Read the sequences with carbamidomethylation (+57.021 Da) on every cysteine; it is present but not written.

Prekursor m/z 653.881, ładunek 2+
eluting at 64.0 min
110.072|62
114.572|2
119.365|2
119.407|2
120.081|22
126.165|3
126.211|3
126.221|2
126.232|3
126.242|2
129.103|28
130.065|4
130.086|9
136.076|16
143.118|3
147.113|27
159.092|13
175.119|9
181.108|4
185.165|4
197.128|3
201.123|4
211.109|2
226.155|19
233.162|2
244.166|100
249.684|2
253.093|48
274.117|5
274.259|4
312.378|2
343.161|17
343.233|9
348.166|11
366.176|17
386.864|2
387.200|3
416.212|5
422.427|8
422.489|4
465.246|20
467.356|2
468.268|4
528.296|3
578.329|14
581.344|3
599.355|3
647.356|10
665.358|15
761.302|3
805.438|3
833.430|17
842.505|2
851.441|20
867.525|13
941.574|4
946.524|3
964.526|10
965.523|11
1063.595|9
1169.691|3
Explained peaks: {"y1 +K": 147.11, "y2 +P": 244.17, "y3 +V": 343.23, "y7": 842.51, "y8 +V": 941.57, "y10 +DI": 1169.69, "b2 +HD": 253.09, "b3 +I": 366.18, "b4 +V": 465.25, "b5 +L": 578.33, "b6 +S": 665.36, "b7 +W": 851.44, "b8 +I": 964.53, "b9 +V": 1063.60, "y1-18": 129.10, "y1-17": 130.09, "y2-18": 226.16, "b3-18": 348.17, "b6-18": 647.36, "b7-18": 833.43, "VP internal": 197.13, "LS internal": 201.12, "SW internal": 274.12, "LSW internal": 387.20, "immonium H": 110.07, "immonium W": 159.09, "b8 M+1": 965.52}
Putative peptide: HDIVLSWIVPK, probability 0.99
Mods: none | Elemental formula: C63H99N15O15 | Bond coverage: 10 of 10 | Protein: Apoptosis inhibitor 5 homolog (cass, Q9V431) | Position in protein: 441-451 | Protein's organism: Drosophila melanogaster

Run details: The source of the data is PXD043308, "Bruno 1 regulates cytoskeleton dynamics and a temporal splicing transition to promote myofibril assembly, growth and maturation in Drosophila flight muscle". Origin (species): Drosophila melanogaster. Conditions of this sample: material: flight muscle. The digest was prepared with trypsin. Instrument: Q Exactive HF; fragmentation: HCD.